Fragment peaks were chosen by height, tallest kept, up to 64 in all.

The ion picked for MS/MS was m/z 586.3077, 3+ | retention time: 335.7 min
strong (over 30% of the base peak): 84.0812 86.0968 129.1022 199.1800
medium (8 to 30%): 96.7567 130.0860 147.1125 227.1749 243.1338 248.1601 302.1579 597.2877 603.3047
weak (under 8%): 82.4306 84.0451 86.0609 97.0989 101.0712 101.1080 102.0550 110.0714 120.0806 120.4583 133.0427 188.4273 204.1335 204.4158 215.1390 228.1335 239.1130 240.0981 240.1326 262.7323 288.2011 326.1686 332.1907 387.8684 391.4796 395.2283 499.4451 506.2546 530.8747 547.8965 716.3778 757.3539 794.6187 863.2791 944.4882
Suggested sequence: LIQQLEKDADPSSQGK
Reliability: strong, 90%
Modified residues: none
Chemical formula: C74H125N21O28
Calculated mass: 1755.9003 Da
Error: +0.6 ppm
Share of listed intensity explained: 73%
Cleavages seen: 6 of 15
Measured neutral mass: 1755.901 Da
Order not shown by the fragments: Q3-D10
Marked peaks: 147.1125 -> y1 +K; 204.1335 -> y2 +G; 332.1907 -> y3 +Q; 506.2546 -> y5 +SS; 603.3047 -> y6 +P; 302.1579 -> y6 2+; 227.1749 -> b2 +LI; 129.1022 -> y1-H2O; 130.0860 -> y1-NH3; 757.3539 -> y14-NH3 2+; 199.1800 -> a2; 215.1390 -> internal-LE-CO; 243.1338 -> internal-LE; 84.0451 -> Imm-E-H2O; 84.0812 -> Imm-K-NH3; 86.0968 -> Imm-L/I; 101.0712 -> Imm-Q; 101.1080 -> Imm-K; 102.0550 -> Imm-E

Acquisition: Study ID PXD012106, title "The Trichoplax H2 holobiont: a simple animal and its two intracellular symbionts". Sample from Trichoplax sp. H2. Sample details: material: whole animals. Proteins were subjected to digestion with trypsin. The peptide ions were fragmented by HCD; the mass spectrometer was Q Exactive.